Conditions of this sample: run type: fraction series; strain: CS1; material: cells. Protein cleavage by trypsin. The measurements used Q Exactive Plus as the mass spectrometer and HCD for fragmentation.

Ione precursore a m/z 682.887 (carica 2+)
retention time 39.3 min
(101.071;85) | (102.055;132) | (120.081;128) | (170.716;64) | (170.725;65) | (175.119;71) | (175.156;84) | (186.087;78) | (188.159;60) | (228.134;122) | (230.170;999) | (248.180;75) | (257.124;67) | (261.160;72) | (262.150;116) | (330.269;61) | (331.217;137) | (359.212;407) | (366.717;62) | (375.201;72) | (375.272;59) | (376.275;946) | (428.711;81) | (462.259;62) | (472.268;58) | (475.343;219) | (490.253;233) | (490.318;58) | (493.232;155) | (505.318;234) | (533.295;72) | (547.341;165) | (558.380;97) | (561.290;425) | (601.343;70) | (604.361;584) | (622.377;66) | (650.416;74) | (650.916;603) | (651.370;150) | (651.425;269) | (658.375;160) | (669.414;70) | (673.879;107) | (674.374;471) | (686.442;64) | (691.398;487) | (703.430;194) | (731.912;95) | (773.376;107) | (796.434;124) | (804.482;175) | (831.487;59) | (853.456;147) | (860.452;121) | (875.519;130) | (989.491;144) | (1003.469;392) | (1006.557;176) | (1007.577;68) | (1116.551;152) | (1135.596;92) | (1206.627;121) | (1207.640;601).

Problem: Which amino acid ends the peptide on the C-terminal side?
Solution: The residue is lysine (K).

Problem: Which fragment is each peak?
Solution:
y_1	376.275
y_2	505.318
y_3	691.398
y_4	804.482
y_5	875.519
y_6	1006.557
b_1	359.212
b_2	490.253
b_3	561.290
b_4	674.374
b_5	860.452
b_6	989.491
a_1	331.217
a_2	462.259
a_3	533.295
precursor-H2O++	673.879
imm(E)	102.055
intact tag	230.170

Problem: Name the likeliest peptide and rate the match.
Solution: [+229.1629]-EMAIWEK[+229.1629]
Chance of being right: 99%
Another precursor seems to contribute: [+229.1629]-NAGWDTEIVQVGGNK[+229.1629], 3+, precursor 682.71. Ions: b_3 472.268, y_2 490.318, y_3 547.341, y_4 604.361, y_5 703.430, b_5 773.376, y_6 831.487, b_7 1003.469, b_8 1116.551